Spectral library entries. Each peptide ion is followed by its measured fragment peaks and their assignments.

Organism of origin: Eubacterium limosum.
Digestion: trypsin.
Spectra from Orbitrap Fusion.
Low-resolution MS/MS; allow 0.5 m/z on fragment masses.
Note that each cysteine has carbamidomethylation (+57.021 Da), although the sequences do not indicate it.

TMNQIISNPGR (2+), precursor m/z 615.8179
329.1 , 58 (y3); 330.2 , 11;
443.2 , 34 (y4); 449.2 , 29;
475.1 , 15 (b4); 499.7 , 34 (y9++);
500.4 , 13; 507.2 , 11;
530.3 , 71 (y5); 545.6 , 15;
561.5 , 12; 562.6 , 33;
563.5 , 22; 570.2 , 12 (b5-H2O);
571.3 , 22 (b5-NH3); 580.2 , 63;
580.9 , 20; 588.3 , 59 (b5);
589.2 , 21 (b5 13C); 592.9 , 15;
598.2 , 18; 606.6 , 21;
607.3 , 33; 643.3 , 100 (y6);
644.3 , 31 (y6 13C); 684.4 , 13;
701.3 , 27 (b6); 717.6 , 12;
756.5 , 28 (y7); 757.5 , 15 (y7 13C);
866.4 , 20; 867.5 , 11;
884.3 , 16 (y8 or b8-H2O); 885.3 , 29 (b8-NH3);
902.4 , 18 (b8); 994.5 , 23;
995.4 , 11; 998.5 , 13 (y9);
999.4 , 15 (b9); 1013.4 , 16
Assignment confidence: 99%

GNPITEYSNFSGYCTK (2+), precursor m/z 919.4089
577.2 , 15; 628.3 , 18 (y5);
629.6 , 14; 715.3 , 32 (y6);
716.3 , 15 (y6 13C); 731.1 , 13;
740.0 , 10; 825.3 , 26;
827.3 , 11; 834.0 , 100 (y14++);
844.4 , 15 (b8-H2O or y7-H2O); 860.7 , 14;
862.1 , 35 (y7); 865.6 , 10;
866.6 , 58; 867.5 , 34;
878.9 , 12; 883.8 , 35;
884.7 , 27; 885.5 , 18;
886.7 , 16; 887.7 , 17;
898.6 , 12; 901.3 , 27;
902.3 , 27; 903.6 , 19;
910.9 , 21; 976.3 , 50 (y8);
977.6 , 18; 1063.4 , 37 (y9);
1064.4 , 15 (y9 13C); 1211.5 , 11;
1226.4 , 35 (y10); 1227.4 , 22 (y10 13C);
1355.5 , 32 (y11); 1356.6 , 12 (y11 13C);
1413.5 , 17 (b13-NH3); 1430.4 , 12 (b13);
1431.5 , 17; 1456.4 , 32 (y12)
Assignment confidence: 99%